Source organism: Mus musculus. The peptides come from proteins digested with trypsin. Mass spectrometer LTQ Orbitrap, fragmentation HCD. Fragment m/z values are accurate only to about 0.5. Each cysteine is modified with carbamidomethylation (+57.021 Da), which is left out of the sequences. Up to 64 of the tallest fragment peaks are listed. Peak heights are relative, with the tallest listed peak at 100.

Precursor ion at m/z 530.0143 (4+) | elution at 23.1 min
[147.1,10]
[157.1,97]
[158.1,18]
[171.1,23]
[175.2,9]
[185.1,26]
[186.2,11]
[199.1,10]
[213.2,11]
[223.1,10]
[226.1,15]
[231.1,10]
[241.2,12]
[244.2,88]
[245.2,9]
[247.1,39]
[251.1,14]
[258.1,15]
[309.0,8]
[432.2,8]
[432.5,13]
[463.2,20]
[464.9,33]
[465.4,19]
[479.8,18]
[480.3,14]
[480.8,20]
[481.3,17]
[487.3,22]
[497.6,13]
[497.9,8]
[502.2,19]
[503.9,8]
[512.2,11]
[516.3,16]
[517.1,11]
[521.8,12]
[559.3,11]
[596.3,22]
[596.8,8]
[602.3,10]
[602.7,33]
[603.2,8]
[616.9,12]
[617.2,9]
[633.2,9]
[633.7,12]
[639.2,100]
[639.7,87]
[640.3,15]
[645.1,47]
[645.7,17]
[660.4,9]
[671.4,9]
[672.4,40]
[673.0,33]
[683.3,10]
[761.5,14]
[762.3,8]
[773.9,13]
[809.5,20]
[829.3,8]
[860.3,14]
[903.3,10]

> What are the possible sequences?
1) ALQEEIDRESGKTEASEPK (99%)

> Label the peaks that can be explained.
147.1 is y1, 157.1 is a2, 185.1 is b2, 226.1 is y2-H2O, 244.2 is y2, 602.7 is y16³⁺, 645.1 is y17³⁺, 660.4 is y6, 761.5 is y7, 762.3 is y7 13C, 773.9 is y14²⁺